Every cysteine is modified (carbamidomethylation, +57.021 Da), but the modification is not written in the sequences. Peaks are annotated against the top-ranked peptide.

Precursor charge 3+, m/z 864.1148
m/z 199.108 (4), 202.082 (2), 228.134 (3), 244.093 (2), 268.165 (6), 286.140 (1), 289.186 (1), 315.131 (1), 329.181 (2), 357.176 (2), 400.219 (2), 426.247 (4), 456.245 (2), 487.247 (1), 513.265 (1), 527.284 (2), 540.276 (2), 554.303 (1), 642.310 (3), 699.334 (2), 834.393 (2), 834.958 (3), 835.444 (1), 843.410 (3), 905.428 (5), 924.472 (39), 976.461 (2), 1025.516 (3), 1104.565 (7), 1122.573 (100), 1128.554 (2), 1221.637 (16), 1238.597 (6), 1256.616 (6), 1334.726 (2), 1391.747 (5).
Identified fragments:
m/z 289.186: y3
m/z 426.247: y4
m/z 554.303: y5
m/z 924.472: y8
m/z 1025.516: y9
m/z 513.265: y9^2+
m/z 1122.573: y10
m/z 1221.637: y11
m/z 1334.726: y12
m/z 1391.747: y13
m/z 400.219: b4
m/z 487.247: b5
m/z 843.410: b9
m/z 1128.554: b12
m/z 1256.616: b14
m/z 1104.565: y10-H2O
m/z 268.165: b3-H2O
m/z 540.276: b6-H2O
m/z 1238.597: b14-H2O
m/z 199.108: int(PT)
m/z 202.082: int(NS)
m/z 228.134: int(LN)
m/z 244.093: int(DAG)
m/z 286.140: int(GLD)
m/z 315.131: int(ADAG)
m/z 329.181: int(TLN)
m/z 357.176: int(AGLD)
Candidates, best first: {"ATLNSAGLDVADAGLVPTPCLQHAAK": 0.99}
PTMs: only the fixed ones
Chemical formula: C111H184N32O37S
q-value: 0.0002
Protein's organism: Nitrososphaera viennensis
Neutral mass: 2589.323 Da
Order not fixed by the main ion series: A1-N4, A6-D9, V10-D12, P19-L21, A24-K26

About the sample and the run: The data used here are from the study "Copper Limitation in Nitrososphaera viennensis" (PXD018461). This one is from Nitrososphaera viennensis EN76. Sample conditions: strain: EN76; material: cells; treatment: copper limitation (TETA chelator); time: 13 days; extract: TRIzol protein extract. The digestion used trypsin. The spectra were recorded on Q Exactive Plus. Fragment peaks have been charge-reduced to 1+ wherever their charge could be determined.